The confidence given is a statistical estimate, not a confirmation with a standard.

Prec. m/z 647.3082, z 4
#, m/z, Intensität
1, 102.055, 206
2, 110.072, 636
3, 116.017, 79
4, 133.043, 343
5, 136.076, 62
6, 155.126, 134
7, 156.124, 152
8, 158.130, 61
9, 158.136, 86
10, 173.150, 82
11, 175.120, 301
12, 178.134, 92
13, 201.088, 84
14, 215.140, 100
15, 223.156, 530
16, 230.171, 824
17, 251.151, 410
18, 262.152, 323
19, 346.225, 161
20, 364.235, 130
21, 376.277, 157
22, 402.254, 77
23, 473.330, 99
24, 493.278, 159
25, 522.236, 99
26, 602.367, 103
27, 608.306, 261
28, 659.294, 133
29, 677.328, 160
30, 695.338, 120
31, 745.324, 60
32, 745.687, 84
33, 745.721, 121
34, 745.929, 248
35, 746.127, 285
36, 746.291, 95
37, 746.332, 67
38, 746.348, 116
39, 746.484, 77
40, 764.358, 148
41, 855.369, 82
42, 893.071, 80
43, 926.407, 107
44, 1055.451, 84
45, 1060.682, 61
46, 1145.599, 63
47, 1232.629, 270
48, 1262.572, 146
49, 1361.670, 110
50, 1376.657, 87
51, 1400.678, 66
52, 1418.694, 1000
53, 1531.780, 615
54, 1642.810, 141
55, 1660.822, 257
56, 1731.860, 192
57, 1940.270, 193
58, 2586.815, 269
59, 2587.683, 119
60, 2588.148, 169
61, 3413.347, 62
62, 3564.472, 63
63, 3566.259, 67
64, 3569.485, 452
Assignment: HILEDSC[Carbamidomethyl]AELGESK[TMT6plex]EHMESR
ID confidence: firm, 99%
Precursor mass error: -0.6 ppm; Matched intensity: 64%; Source protein: Splicing regulator SDE2 (SDE2, Q6IQ49); Residues: 292-311; Residues whose order the peaks leave open: H1-I2, K14-E15, M17-E18
Labelled peaks: 102.055 imm E | 110.072 imm H | 133.043 imm C(cam) | 175.120 y1 | 201.088 internal-AE | 223.156 a2 | 230.171 cleaved tag | 251.151 b2 | 262.152 y2 | 346.225 b3-18 | 364.235 b3 | 493.278 b4 | 522.236 y4 | 608.306 b5 | 659.294 y5 | 677.328 b6-18 | 695.338 b6 | 855.369 b7 | 926.407 b8 | 1055.451 b9 | 1145.599 y7 | 1232.629 y8 | 1361.670 y9 | 1400.678 y10-18 | 1418.694 y10 | 1531.780 y11 | 1642.810 y12-18 | 1660.822 y12 | 1731.860 y13

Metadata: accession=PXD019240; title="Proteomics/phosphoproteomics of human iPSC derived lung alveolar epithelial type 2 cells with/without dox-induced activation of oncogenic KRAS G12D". The sample derives from Homo sapiens. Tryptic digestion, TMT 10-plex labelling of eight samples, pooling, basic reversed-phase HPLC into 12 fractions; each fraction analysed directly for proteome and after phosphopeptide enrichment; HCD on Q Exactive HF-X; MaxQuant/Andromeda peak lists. Experimental condition: strain: iPSC line with NKX2-1 GFP and SFTPC tdTomato reporters; material: iPSC-derived alveolar epithelial type 2 cells; genotype: doxycycline-inducible KRAS G12D in AAVS1; extract: whole proteome; tmt mix: doxycycline vs vehicle. The enzyme used for digestion was trypsin. The mass spectrometer was Q Exactive HF-X. These are deconvoluted peaks, so an ion of higher charge, the precursor included, can appear at its 1+ m/z.